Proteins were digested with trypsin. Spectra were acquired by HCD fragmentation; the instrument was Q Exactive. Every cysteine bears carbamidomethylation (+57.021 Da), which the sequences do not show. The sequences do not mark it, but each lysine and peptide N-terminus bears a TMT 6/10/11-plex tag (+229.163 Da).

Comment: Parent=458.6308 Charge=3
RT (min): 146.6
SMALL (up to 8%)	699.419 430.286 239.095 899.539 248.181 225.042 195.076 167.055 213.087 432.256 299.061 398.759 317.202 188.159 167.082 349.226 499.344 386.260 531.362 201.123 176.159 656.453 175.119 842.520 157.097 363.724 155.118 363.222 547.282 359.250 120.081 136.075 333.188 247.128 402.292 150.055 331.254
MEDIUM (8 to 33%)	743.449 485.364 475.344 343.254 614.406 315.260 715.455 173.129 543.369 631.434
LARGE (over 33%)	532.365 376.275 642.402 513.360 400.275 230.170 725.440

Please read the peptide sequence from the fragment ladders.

A neutral mass of 1372.871 Da follows from the precursor at m/z 458.6308 with charge 3+.

y series from the C-terminal end, starting value H2O + H+ (19.018):
y1 376.275: +357.257 = K(+229.16)
y2 475.344: +99.069 = V
y3 532.365: +57.021 = G
y4 631.434: +99.069 = V
Last y -> MH+ (whole peptide): 742.44 = an unassigned stretch

b-ion ladder, read starting at the N-terminus, from a single proton (1.007):
b1 343.254: +342.247 = L/I with the terminal +229.16
b2 400.275: +57.021 = G
b3 513.360: +113.085 = L/I
b4 642.402: +129.042 = E
b5 743.449: +101.047 = T
b6 842.520: +99.071 = V
b7 899.539: +57.019 = G
Gap between the last b ion and the whole peptide (MH+, less water): 456.33 = a gap that fits K(+229.16) + V (order open)

The peptide IGLETVGVK is the match, with a theoretical mass of 1372.870 Da. The steps do not tell L from I, so the letters chosen there are not shown by the ladders.

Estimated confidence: 0.99
Peak identities:
376.275 → y1
475.344 → y2
532.365 → y3
631.434 → y4
343.254 → b1
400.275 → b2
513.360 → b3
642.402 → b4
743.449 → b5
842.520 → b6
899.539 → b7
359.250 → y1-NH3
614.406 → y4-NH3
715.455 → y5-NH3
725.440 → b5-H2O
315.260 → a1
485.364 → a3
157.097 → int VG
173.129 → int TV-CO
201.123 → int TV
230.170 → tag ion